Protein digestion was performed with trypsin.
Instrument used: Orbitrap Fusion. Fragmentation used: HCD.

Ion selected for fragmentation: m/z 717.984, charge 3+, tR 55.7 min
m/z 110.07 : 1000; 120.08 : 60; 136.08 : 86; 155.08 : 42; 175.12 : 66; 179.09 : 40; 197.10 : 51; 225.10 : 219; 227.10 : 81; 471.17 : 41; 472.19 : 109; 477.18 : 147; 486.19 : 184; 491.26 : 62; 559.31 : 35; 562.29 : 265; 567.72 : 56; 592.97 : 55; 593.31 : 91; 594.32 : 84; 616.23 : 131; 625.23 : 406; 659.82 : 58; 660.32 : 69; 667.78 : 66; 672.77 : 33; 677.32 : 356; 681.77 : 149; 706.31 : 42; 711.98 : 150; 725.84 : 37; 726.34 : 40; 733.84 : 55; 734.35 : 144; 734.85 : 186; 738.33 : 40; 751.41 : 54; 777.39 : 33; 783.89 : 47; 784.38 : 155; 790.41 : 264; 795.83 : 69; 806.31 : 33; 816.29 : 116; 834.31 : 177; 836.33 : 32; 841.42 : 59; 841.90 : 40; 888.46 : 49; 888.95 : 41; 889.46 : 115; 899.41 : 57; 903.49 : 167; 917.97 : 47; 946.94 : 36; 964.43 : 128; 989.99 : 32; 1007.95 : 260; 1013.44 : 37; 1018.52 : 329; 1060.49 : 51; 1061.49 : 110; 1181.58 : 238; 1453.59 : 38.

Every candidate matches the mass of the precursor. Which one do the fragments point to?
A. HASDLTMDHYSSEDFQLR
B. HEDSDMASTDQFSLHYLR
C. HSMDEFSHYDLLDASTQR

Option: C; peptide: HSMDEFSHYDLLDASTQR. b and y ions matched: 2 for A, 2 for B and 19 for C.

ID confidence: 99%
Assigned peaks: y1 +R = 175.12 | y4 +STQ = 491.26 | y5 +A = 562.29 | y6 +D = 677.32 | y7 +L = 790.41 | y8 +L = 903.49 | y9 +D = 1018.52 | y10 +Y = 1181.58 | y11++ +H = 659.82 | y16++ = 964.43 | y17++ +S = 1007.95 | b2 +HS = 225.10 | b4 +MD = 471.17 | b7 +EFS = 834.31 | b8++ +H = 486.19 | b9++ +Y = 567.72 | b10++ +D = 625.23 | b11++ +L = 681.77 | b13++ +LD = 795.83 | b7-H2O = 816.29 | b8-H2O++ = 477.18 | b10-H2O++ = 616.23 | b11-H2O++ = 672.77 | a2 = 197.10 | a7 = 806.31 | precursor-H2O+++ = 711.98 | H immonium = 110.07 | F immonium = 120.08 | Y immonium = 136.08